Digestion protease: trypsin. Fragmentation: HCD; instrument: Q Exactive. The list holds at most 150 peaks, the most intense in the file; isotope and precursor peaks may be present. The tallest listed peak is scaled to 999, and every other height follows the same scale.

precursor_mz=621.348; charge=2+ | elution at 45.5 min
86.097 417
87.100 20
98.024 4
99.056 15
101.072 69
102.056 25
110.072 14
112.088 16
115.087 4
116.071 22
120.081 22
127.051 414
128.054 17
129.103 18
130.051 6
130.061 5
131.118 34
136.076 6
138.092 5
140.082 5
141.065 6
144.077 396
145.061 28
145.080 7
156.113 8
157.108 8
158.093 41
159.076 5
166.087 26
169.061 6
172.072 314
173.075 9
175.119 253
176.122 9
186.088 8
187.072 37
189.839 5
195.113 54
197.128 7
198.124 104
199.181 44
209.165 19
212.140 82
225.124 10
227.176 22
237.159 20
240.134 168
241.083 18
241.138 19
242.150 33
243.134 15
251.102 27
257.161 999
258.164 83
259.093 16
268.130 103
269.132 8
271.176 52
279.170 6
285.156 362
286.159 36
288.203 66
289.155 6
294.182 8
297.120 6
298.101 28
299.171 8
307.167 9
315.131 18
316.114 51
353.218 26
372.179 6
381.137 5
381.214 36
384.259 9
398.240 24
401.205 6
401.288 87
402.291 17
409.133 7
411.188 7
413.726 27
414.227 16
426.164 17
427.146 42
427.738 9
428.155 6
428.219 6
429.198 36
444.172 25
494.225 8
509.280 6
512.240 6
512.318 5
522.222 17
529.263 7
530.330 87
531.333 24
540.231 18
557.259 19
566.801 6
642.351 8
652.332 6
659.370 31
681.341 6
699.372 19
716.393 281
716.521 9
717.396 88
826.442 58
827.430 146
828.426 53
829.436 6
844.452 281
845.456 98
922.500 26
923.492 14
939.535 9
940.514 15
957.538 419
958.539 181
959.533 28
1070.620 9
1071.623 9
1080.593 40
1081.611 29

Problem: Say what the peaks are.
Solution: 86.097 is imm L/I; 87.100 is imm L/I M+1; 101.072 is imm Q; 102.056 is imm E; 112.088 is imm R-NH3; 144.077 is a1+; 145.080 is a1+ M+1; 157.108 is y1-H2O+; 158.093 is y1-NH3+; 159.076 is internal-GE-CO; 169.061 is internal-GE-H2O; 172.072 is b1+; 173.075 is b1+ M+1; 175.119 is y1+; 176.122 is y1+ M+1; 186.088 is internal-QG; 187.072 is internal-GE; 199.181 is internal-LL-CO; 225.124 is internal-EL-H2O; 227.176 is internal-LL; 241.083 is internal-EE-H2O; 242.150 is internal-LQ; 243.134 is internal-EL; 257.161 is a2+; 258.164 is a2+ M+1; 259.093 is internal-EE; 268.130 is b2-NH3+; 269.132 is b2-NH3+ M+1; 271.176 is y2-NH3+; 285.156 is b2+; 286.159 is b2+ M+1; 288.203 is y2+; 297.120 is internal-QGE-H2O; 298.101 is internal-GEE-H2O; 299.171 is internal-LQG; 315.131 is internal-QGE; 316.114 is internal-GEE; 372.179 is internal-EEL; 381.214 is b3-NH3+; 384.259 is y3-NH3+; 398.240 is b3+; 401.288 is y3+; 402.291 is y3+ M+1; 413.726 is y7-H2O++; 414.227 is y7-H2O++ M+1; 429.198 is internal-GEEL; 444.172 is internal-QGEE; 512.318 is y4-H2O+; 530.330 is y4+; 531.333 is y4+ M+1; 642.351 is y5-NH3+; 659.370 is y5+; 699.372 is y6-NH3+; 716.393 is y6+; 717.396 is y6+ M+1; 826.442 is y7-H2O+; 827.430 is y7-NH3+; 844.452 is y7+; 845.456 is y7+ M+1; 939.535 is y8-H2O+; 940.514 is y8-NH3+; 957.538 is y8+; 958.539 is y8+ M+1; 1070.620 is y9+; 1071.623 is y9+ M+1

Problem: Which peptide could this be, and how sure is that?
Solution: [+57.0215]-NLLQGEELLR [0.85] / anything else [0.15]